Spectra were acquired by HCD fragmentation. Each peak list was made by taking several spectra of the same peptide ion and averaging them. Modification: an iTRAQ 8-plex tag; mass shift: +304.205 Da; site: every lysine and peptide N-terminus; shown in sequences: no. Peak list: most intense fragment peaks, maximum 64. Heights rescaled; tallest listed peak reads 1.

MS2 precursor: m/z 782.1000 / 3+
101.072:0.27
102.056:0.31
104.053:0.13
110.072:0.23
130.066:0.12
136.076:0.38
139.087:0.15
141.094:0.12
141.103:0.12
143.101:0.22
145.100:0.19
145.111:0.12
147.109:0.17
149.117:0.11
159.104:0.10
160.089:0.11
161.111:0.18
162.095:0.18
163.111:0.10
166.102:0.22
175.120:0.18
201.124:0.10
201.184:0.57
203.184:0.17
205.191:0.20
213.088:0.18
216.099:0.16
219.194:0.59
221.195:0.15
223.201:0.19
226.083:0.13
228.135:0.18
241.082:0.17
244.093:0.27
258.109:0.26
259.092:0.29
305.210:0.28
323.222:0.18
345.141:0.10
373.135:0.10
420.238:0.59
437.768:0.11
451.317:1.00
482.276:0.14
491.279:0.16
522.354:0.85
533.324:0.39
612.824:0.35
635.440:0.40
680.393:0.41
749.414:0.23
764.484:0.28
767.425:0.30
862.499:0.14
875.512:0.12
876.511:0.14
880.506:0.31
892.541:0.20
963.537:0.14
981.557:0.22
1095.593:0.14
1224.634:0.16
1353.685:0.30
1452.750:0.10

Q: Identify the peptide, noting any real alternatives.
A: DIFSLTNEEVQELAK
Probability correct: 0.99

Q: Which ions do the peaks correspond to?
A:
101.072 → Q immonium
102.056 → E immonium
201.124 → int(SL)
216.099 → int(TN)
226.083 → int(NE-18)
228.135 → int(VQ)
241.082 → int(EE-18)
244.093 → int(NE)
258.109 → int(QE)
259.092 → int(EE)
305.210 → cleaved tag
345.141 → int(TNE)
373.135 → int(NEE)
420.238 → b1
437.768 → y5-18^2
451.317 → y1
522.354 → y2
533.324 → b2
635.440 → y3
680.393 → b3
749.414 → b4-18
764.484 → y4
767.425 → b4
862.499 → b5-18
875.512 → y5-17
880.506 → b5
892.541 → y5
963.537 → b6-18
981.557 → b6
1095.593 → b7
1224.634 → b8
1353.685 → b9
1452.750 → b10

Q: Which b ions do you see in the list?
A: b1, b2, b3, b4, b5, b6, b7, b8, b9 and b10.

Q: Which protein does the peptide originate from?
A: Phosphoenolpyruvate synthase (ppsA, P23538), residues 290 to 304.